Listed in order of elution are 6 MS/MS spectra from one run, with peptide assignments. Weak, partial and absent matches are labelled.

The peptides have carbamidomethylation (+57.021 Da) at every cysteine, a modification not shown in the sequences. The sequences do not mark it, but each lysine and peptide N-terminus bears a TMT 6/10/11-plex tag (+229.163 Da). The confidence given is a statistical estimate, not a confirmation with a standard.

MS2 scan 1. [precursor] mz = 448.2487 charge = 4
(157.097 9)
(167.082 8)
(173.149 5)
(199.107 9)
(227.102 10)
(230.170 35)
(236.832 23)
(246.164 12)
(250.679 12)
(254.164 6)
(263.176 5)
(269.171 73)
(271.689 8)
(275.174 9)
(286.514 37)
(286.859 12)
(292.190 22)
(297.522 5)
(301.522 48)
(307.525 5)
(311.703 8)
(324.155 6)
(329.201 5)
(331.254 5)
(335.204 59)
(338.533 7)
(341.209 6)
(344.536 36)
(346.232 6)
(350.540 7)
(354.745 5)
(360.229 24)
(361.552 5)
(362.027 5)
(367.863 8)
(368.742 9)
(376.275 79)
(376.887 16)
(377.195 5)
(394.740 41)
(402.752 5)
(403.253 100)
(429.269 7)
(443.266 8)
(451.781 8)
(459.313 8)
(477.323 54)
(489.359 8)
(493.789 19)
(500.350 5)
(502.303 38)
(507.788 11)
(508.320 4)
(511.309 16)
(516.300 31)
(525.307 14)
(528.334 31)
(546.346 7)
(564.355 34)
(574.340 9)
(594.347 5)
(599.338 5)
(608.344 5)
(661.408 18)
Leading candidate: RRPPS[Phospho]PEPSTK
Conf.: secure, 99%
Fragment annotation: 230.170: cleaved tag, 246.164: b4+++, 263.176: b2-NH3++, 271.689: b2++, 311.703: b3-NH3++, 324.155: int PEP, 360.229: b4-NH3++, 368.742: b4++, 376.275: y1, 377.195: b7+++, 403.253: b5-H3PO4++, 451.781: b6-H3PO4++, 459.313: y2-H2O, 477.323: y2, 516.300: b7-H3PO4++, 546.346: y3-H2O, 564.355: y3, 608.344: b9-H3PO4++, 661.408: y4

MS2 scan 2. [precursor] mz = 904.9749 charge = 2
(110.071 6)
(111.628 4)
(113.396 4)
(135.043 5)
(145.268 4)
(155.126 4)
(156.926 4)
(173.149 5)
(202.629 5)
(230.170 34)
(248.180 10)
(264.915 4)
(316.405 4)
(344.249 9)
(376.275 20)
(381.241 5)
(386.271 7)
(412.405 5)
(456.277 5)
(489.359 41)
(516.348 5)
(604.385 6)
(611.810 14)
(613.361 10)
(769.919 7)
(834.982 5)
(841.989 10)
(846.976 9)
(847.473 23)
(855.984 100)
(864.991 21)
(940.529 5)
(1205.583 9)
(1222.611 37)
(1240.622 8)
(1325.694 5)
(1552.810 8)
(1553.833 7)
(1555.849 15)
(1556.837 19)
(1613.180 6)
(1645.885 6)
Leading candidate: RSAS[Phospho]ASHQADIK
Conf.: uncertain, 50%
Alternatives: RSASAS[Phospho]HQADIK [uncertain, 40%]; RS[Phospho]ASASHQADIK [outside chance, 10%]
Fragment annotation (best match): 110.071: immonium H, 230.170: cleaved tag, 376.275: y1, 386.271: b1, 456.277: b2-NH3, 489.359: y2, 516.348: a3, 604.385: y3, 611.810: b10-H3PO4++, 613.361: b4-H3PO4, 855.984: precursor-H3PO4++, 1222.611: b10-H3PO4, 1325.694: y11-H3PO4

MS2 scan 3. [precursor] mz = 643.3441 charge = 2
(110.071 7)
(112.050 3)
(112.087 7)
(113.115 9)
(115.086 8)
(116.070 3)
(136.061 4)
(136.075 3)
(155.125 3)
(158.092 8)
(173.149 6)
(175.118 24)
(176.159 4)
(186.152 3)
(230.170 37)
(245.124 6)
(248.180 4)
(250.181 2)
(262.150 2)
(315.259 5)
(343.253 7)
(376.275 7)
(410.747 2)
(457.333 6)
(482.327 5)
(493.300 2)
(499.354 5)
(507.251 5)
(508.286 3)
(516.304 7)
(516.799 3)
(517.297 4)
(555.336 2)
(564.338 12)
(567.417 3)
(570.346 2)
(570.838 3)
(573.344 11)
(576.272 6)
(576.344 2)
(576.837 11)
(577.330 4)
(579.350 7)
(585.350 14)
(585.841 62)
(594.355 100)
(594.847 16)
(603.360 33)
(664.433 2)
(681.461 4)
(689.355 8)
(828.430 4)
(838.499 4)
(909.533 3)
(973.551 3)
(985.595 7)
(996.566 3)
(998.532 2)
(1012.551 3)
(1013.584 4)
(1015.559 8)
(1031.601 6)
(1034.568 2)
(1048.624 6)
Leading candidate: IRLS[Phospho]SSASR
Conf.: secure, 99%
Fragment annotation: 112.087: immonium R-NH3, 158.092: y1-NH3, 175.118: y1, 230.170: cleaved tag, 245.124: y2-NH3, 262.150: y2, 315.259: a1, 343.253: b1, 482.327: b2-NH3, 499.354: b2, 507.251: y5, 576.272: y6-H3PO4, 594.355: precursor-H3PO4++, 681.461: b4-H3PO4, 689.355: y7-H3PO4, 1013.584: b8-H3PO4

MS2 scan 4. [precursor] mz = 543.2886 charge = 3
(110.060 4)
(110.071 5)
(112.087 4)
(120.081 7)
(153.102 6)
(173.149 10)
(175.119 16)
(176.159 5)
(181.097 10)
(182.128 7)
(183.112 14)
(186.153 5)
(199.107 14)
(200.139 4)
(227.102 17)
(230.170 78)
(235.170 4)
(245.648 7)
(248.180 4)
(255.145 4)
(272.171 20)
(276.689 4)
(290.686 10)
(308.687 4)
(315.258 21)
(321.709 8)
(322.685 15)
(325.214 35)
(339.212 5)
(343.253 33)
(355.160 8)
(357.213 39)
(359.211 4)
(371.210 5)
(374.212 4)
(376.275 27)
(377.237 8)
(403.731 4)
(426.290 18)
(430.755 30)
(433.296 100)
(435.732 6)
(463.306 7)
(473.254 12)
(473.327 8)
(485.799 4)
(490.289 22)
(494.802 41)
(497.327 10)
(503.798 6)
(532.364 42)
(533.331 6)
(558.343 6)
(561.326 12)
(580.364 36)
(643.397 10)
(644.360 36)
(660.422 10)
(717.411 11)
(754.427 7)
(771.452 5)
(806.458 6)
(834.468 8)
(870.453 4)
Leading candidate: IM[Oxidation]AT[Phospho]PEQVGK
Conf.: secure, 99%
Fragment annotation: 230.170: cleaved tag, 315.258: a1, 343.253: b1, 355.160: int PEQ, 376.275: y1, 426.290: b2-CH4SO, 433.296: y2, 490.289: b2, 497.327: b3-CH4SO, 532.364: y3, 533.331: a3, 561.326: b3, 643.397: y4-NH3, 644.360: b4-H3PO4, 660.422: y4, 771.452: y5-H2O, 870.453: b6-H3PO4

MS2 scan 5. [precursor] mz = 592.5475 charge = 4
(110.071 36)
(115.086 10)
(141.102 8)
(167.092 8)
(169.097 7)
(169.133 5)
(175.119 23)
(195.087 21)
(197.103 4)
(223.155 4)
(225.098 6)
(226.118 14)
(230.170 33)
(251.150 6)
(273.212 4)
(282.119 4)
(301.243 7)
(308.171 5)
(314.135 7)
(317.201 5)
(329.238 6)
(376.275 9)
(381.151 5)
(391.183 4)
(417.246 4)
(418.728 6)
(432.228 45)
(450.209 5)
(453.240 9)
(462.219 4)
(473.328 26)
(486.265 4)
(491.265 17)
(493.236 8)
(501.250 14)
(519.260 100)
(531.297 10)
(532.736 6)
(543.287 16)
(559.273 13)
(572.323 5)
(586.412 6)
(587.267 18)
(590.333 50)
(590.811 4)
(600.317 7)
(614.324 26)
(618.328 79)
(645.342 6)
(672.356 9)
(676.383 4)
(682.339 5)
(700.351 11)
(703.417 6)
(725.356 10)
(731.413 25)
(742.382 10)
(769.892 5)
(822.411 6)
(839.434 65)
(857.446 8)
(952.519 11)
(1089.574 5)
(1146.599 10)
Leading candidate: SDSVLPASHGHLPQAGS[Phospho]LER
Conf.: secure, 99%
Fragment annotation: 110.071: immonium H, 141.102: int PA-CO, 167.092: int HG-CO, 169.097: int PA, 175.119: y1, 195.087: int HG, 197.103: int SH-CO, 223.155: int HL-CO, 225.098: int SH, 226.118: int PQ, 230.170: cleaved tag, 251.150: int HL, 282.119: int SHG, 308.171: int GHL, 317.201: b1, 417.246: y3, 432.228: b2, 450.209: int PASHG, 486.265: y4-H3PO4, 491.265: a3, 501.250: b3-H2O, 519.260: b3, 543.287: y5-H3PO4, 587.267: int PASHGH, 590.333: a4, 590.811: b10++, 600.317: b4-H2O, 614.324: y6-H3PO4, 618.328: b4, 703.417: a5, 731.413: b5, 742.382: y7-H3PO4, 769.892: y15-H3PO4++, 839.434: y8-H3PO4, 952.519: y9-H3PO4, 1089.574: y10-H3PO4, 1146.599: y11-H3PO4

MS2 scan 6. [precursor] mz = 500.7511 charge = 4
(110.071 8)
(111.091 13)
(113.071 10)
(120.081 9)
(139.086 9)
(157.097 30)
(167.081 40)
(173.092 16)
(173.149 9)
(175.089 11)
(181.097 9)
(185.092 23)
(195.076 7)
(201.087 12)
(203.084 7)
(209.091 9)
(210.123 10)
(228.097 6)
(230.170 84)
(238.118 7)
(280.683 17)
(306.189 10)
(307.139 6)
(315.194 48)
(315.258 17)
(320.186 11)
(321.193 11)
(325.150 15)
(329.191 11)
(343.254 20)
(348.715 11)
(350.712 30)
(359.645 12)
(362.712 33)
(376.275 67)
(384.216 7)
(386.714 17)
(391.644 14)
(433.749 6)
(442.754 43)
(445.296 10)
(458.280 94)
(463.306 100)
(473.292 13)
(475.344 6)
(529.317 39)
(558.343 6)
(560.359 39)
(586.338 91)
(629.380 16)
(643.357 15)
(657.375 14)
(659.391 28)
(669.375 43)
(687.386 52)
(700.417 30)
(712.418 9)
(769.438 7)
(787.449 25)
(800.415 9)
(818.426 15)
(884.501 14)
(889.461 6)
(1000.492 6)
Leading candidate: IDAGTMAEPSAS[Phospho]PSK
Conf.: secure, 99%
Fragment annotation: 157.097: int PS-CO, 167.081: int PS-H2O, 173.092: int AE-CO, 175.089: int MA-CO, 185.092: int PS, 201.087: int AE, 203.084: int MA, 230.170: cleaved tag, 280.683: y3++, 315.194: y4-H3PO4++, 315.258: a1, 343.254: b1, 350.712: y5-H3PO4++, 376.275: y1, 442.754: y7-H3PO4++, 445.296: y2-H2O, 458.280: b2, 463.306: y2, 529.317: b3, 558.343: a4, 560.359: y3, 586.338: b4, 629.380: y4-H3PO4, 659.391: a5, 669.375: b5-H2O, 687.386: b5, 700.417: y5-H3PO4, 787.449: y6-H3PO4, 800.415: b6-H2O, 818.426: b6, 884.501: y7-H3PO4, 889.461: b7, 1000.492: b8-H2O

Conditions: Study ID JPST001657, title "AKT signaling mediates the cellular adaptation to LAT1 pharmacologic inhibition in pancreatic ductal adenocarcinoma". The sample was obtained from Homo sapiens. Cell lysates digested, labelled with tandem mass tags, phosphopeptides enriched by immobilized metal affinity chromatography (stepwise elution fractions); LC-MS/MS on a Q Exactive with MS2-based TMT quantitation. Digestion: trypsin. Instrument for these spectra: Q Exactive.